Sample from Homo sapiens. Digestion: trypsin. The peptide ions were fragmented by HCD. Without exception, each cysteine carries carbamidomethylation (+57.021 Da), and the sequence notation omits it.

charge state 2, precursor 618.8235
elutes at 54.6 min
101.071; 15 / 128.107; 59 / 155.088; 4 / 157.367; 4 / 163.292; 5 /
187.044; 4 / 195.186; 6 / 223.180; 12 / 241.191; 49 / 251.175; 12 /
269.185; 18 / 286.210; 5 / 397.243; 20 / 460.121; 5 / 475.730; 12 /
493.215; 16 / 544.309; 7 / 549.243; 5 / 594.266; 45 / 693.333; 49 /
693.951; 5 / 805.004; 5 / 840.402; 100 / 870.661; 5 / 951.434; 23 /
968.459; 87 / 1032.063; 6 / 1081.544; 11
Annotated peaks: 493.215 is y4; 594.266 is y5 +T; 693.333 is y6 +V; 840.402 is y7 +F; 968.459 is y8 +Q; 1081.544 is y9 +L; 269.185 is b2 +(+42.01)-LL; 397.243 is b3 +Q; 544.309 is b4 +F; 951.434 is y8-17; 475.730 is y8-18^2; 251.175 is b2-18; 128.107 is a1; 241.191 is a2; 101.071 is immonium Q
Best hit: (+42.01)-LLQFVTGTCR (near certain)
Modifications: acetylation on the N-terminus; Formula: C54H89N15O16S; Precursor mass error: -0.6 ppm; Bond coverage: 6 of 9; Residues the ladder does not order: G7-R10